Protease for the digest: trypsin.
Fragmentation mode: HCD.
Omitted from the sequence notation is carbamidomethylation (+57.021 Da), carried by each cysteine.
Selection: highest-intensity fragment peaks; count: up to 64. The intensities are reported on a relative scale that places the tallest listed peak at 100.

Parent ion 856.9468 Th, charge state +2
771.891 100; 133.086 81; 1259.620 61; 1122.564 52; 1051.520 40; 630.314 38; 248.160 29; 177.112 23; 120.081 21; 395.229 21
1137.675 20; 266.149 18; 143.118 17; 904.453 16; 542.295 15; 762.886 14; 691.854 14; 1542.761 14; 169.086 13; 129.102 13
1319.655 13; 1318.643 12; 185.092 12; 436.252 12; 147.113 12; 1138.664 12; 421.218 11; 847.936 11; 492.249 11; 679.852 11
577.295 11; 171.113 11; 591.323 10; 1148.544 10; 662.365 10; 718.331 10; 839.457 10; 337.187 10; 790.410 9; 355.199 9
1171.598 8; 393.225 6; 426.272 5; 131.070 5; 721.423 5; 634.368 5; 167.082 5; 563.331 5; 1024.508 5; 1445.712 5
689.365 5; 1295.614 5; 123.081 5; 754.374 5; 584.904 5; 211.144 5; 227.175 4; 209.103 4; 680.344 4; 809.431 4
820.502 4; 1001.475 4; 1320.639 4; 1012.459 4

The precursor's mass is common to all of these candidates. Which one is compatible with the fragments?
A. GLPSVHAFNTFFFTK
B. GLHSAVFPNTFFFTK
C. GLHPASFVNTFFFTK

The peptide is GLPSVHAFNTFFFTK (A).

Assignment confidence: 99%
Fragment annotation: {"y13^2": 771.89, "y10": 1259.62, "y9": 1122.56, "y8": 1051.52, "y10^2": 630.31, "y2": 248.16, "imm(F)": 120.08, "y3": 395.23, "a2": 143.12, "y7": 904.45, "y4": 542.30, "y13-H2O^2": 762.89, "y13": 1542.76, "y1-H2O": 129.10, "b12 M+1": 1319.66, "b12": 1318.64, "internal-PS": 185.09, "b5-H2O": 436.25, "y1": 147.11, "internal-PSVH": 421.22, "prec-H2O^2": 847.94, "y11^2": 679.85, "b11-H2O^2": 577.30, "b2": 171.11, "b6": 591.32, "b7": 662.37, "b4-H2O": 337.19, "y6": 790.41, "b4": 355.20, "b11": 1171.60, "a7": 634.37, "internal-PS-H2O": 167.08, "a6": 563.33, "b10": 1024.51, "y12": 1445.71, "y5": 689.37, "internal-LP": 211.14, "internal-HA": 209.10, "b8": 809.43}